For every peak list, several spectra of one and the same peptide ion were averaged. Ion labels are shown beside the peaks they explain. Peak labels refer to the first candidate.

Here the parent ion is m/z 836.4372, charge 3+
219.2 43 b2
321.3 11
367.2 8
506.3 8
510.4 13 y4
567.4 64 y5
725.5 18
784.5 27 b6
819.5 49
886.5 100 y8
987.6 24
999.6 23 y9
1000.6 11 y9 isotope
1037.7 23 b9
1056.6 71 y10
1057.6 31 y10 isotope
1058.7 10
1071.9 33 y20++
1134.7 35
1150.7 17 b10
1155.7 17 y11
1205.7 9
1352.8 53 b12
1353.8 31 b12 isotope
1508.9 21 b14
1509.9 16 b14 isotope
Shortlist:
1. FAFYVRPGVLSDVGLGYVGEFSK (0.99)
Mods: none
Calculated mass: 2506.2896 Da
Matched intensity: 78%
Bond coverage: 11 of 22
Residues whose order the peaks leave open: F1-A2, Y4-R6, P7-V9, S11-D12, G16-V18, E20-K23

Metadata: The biological source of the sample is Zea mays. Ions fragmented via HCD. MS2 resolution: low (0.5 m/z tolerance).